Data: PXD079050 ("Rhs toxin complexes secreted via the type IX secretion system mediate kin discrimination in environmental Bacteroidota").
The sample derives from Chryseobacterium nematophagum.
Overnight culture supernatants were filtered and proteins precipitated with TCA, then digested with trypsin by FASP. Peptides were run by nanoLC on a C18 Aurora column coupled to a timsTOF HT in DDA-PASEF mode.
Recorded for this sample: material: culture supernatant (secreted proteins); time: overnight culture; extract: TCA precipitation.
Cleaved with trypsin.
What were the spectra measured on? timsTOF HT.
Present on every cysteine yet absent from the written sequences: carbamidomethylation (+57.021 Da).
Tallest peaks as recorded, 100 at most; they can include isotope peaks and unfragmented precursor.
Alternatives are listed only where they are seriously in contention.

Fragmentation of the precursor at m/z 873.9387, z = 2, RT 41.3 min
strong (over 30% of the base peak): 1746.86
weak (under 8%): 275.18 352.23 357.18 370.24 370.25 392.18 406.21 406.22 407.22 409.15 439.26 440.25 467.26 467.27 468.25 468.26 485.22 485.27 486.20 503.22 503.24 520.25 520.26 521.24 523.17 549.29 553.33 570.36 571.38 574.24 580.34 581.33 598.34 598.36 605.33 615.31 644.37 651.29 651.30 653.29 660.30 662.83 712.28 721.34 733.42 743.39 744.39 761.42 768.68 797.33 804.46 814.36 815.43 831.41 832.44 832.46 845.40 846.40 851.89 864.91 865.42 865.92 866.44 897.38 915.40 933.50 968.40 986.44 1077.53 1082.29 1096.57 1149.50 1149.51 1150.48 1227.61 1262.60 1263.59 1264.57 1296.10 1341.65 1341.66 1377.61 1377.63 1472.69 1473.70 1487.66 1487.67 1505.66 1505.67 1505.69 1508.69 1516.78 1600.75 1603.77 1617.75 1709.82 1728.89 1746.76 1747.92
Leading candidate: KIQDLYATYMNMQK
Chance of being right: 0.99
Explained intensity: 86%
Bond coverage: 12 of 13
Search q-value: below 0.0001
Observed mass: 1745.863 Da
Marked peaks: 406.22 -> y3, 520.25 -> y4, 651.29 -> y5, 814.36 -> y6, 915.40 -> y7, 986.44 -> y8, 1149.51 -> y9, 1262.60 -> y10, 1377.63 -> y11, 1505.69 -> y12, 370.25 -> b3, 485.27 -> b4, 598.36 -> b5, 761.42 -> b6, 832.46 -> b7, 933.50 -> b8, 467.26 -> b8++, 1096.57 -> b9, 1227.61 -> b10, 1341.65 -> b11, 1472.69 -> b12, 1600.75 -> b13, 503.22 -> y4-NH3, 797.33 -> y6-NH3, 897.38 -> y7-H2O, 485.22 -> y8-NH3++, 1487.67 -> y12-H2O, 352.23 -> b3-H2O, 468.25 -> b4-NH3, 580.34 -> b5-H2O, 581.33 -> b5-NH3, 744.39 -> b6-NH3, 815.43 -> b7-NH3, 570.36 -> a5, 733.42 -> a6, 804.46 -> a7, 865.42 -> precursor-NH3++, 1746.86 -> precursor, 357.18 -> internal IQD, 392.18 -> internal DLY, 409.15 -> internal YMN, 865.92 -> precursor-NH3++ isotope, 1473.70 -> b12 isotope